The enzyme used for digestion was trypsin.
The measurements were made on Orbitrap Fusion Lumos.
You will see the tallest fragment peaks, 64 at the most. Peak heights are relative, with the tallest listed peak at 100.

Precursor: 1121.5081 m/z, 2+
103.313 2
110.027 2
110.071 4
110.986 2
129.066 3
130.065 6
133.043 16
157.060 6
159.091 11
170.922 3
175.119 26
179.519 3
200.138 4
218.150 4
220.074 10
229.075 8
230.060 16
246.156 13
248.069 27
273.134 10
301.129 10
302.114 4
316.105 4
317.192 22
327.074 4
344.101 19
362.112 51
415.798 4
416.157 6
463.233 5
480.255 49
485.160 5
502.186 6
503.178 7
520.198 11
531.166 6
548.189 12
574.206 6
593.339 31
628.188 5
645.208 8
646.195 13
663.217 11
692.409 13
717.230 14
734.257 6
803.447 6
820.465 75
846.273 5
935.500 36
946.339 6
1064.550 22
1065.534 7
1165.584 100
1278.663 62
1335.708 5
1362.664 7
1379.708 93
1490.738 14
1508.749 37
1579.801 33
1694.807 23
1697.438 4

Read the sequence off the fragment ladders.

Taking the precursor at m/z 1121.5081 with its charge of 2+, we get a neutral mass of 2241.002 Da.

In the y series, reading runs from the C-terminus and begins at water plus a proton (19.018):
y1 175.119: +156.101 = R
y2 246.156: +71.037 = A
y3 317.192: +71.036 = A
y4 480.255: +163.063 = Y
y5 593.339: +113.084 = L/I
y6 692.409: +99.070 = V
y7 820.465: +128.056 = Q
y8 935.500: +115.035 = D
y9 1064.550: +129.050 = E
y10 1165.584: +101.034 = T
y11 1278.663: +113.079 = L/I
y12 1379.708: +101.045 = T
y13 1508.749: +129.041 = E
y14 1579.801: +71.052 = A
The whole peptide (MH+) lies 662.21 above the last y ion, matching a gap of unknown composition

b ladder, read from the N-terminal end, beginning with a proton (1.007):
b2 248.069: +247.062 = tentatively C(+57.02) + S, order unknown
b3 362.112: +114.043 = N
b4 548.189: +186.077 = W
b5 663.217: +115.028 = D
b6 734.257: +71.040 = A

Sequence with mass gaps: <gap 247.062>NWDAETLTEDQVLYAAR. I and L are not distinguished.

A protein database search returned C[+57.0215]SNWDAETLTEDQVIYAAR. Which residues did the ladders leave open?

Gap 247.062 -> C[+57.0215]S (247.063)
Peptide mass: 2241.001 Da (calculated).

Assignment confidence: 99%
Annotation:
ion	m/z
a(1)	133.04
imm. W	159.09
y(1)	175.12
a(2)	220.07
b(2)-18	230.06
y(2)	246.16
b(2)	248.07
internal-NW-28	273.13
internal-NW	301.13
internal-WD	302.11
y(3)	317.19
b(3)-18	344.10
b(3)	362.11
internal-NWD	416.16
y(4)-17	463.23
y(4)	480.26
a(4)	520.20
b(4)-17	531.17
b(4)	548.19
y(5)	593.34
b(5)-18	645.21
b(5)-17	646.20
b(5)	663.22
y(6)	692.41
b(6)-17	717.23
b(6)	734.26
y(7)-17	803.45
y(7)	820.47
b(7)-17	846.27
y(8)	935.50
b(8)-18	946.34
y(9)	1064.55
y(10)	1165.58
y(11)	1278.66
y(12)	1379.71
y(13)-18	1490.74
y(13)	1508.75
y(14)	1579.80
y(15)	1694.81